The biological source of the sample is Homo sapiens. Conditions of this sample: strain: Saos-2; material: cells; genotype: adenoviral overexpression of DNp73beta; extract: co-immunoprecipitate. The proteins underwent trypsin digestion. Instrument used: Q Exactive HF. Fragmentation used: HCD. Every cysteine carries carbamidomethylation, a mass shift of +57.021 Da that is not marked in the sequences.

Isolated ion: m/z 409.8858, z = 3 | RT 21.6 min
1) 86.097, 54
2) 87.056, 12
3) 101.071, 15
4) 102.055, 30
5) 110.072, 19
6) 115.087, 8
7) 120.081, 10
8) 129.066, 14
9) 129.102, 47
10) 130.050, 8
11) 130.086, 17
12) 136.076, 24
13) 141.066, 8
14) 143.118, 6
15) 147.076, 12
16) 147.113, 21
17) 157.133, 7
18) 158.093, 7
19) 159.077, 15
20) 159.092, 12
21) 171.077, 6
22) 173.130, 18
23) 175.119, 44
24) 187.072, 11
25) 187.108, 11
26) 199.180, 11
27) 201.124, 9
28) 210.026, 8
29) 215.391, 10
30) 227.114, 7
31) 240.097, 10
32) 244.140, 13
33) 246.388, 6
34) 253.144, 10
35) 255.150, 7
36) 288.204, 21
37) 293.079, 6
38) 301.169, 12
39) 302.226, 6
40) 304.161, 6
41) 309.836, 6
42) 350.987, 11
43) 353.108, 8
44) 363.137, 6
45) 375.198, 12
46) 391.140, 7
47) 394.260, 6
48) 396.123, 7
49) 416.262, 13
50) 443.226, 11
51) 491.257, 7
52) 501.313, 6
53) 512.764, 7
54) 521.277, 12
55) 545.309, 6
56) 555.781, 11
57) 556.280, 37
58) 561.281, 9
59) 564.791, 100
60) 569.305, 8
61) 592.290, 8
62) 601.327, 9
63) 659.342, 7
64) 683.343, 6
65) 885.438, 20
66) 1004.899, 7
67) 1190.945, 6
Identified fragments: Imm-L/I at 86.097, Imm-N at 87.056, Imm-Q at 101.071, Imm-E at 102.055, y1-NH3+ at 158.093, y1+ at 175.119, b2+ at 187.108, internal SR at 244.140, y2+ at 288.204, y3+ at 416.262, y7++ at 443.226, y8-NH3++ at 512.764, y8++ at 521.277, y4+ at 545.309, y9-H2O++ at 555.781, y9-NH3++ at 556.280, y9++ at 564.791, b5+ at 569.305, y5+ at 659.342, b6+ at 683.343, y7+ at 885.438
Best hit: VSRPENEQLR
Posterior probability: 99%
Mods: none
Formula: C50H86N18O18
Monoisotopic mass: 1226.6367 Da
Error: -1.0 ppm
Backbone bonds with an ion: 8 of 9
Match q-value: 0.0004
Source protein: Protein LSM14 homolog A (LSM14A, Q8ND56)
Position in protein: 244-253
Taxon: Homo sapiens
Observed mass: 1226.636 Da